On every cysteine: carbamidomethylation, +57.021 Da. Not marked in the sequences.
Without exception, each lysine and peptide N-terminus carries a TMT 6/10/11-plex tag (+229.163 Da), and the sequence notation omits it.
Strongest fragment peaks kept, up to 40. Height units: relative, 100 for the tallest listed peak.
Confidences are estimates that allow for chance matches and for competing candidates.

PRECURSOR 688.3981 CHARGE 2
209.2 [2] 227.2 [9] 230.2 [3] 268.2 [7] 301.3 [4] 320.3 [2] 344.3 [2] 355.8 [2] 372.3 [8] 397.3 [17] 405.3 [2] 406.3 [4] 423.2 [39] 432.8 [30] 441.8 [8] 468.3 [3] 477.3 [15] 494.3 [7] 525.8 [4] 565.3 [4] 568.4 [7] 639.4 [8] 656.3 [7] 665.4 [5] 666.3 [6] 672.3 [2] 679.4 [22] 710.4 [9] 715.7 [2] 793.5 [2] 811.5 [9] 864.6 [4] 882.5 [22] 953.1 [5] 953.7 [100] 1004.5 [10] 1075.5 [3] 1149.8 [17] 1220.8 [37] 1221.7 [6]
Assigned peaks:
m/z 227.2: y2
m/z 423.2: y4
m/z 494.3: y5
m/z 565.3: y6
m/z 666.3: y7
m/z 1004.5: y11
m/z 1075.5: y12
m/z 301.3: b1
m/z 372.3: b2
m/z 568.4: b4
m/z 639.4: b5
m/z 710.4: b6
m/z 811.5: b7
m/z 882.5: b8
m/z 953.7: b9
m/z 1149.8: b11
m/z 1220.8: b12
m/z 209.2: y2-H2O
m/z 477.3: y5-NH3
m/z 793.5: b7-H2O
m/z 864.6: b8-H2O
m/z 344.3: a2
m/z 679.4: prec-H2O^2
m/z 1221.7: b12 M+1
Potential peptides:
#1 AAPVAATAAPVAH (prob. 0.99)
Formula: C59[13C]4H103N16[15N]O17
Monoisotopic mass: 1374.7822 Da
Matched intensity: 77%
Backbone bonds with an ion: 10 of 12
Neutral mass: 1374.782 Da
Residues whose order the peaks leave open: P3-V4, P10-V11

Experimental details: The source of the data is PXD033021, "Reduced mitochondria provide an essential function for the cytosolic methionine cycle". The analysed material came from Paratrimastix pyriformis. Experimental condition: material: cells; tmt channels: differential centrifugation subcellular fractions (LOPIT). Proteins were proteolysed with trypsin. Spectra were acquired by CID fragmentation; the instrument was Orbitrap Fusion. The fragment scans are low resolution (about ±0.5 m/z).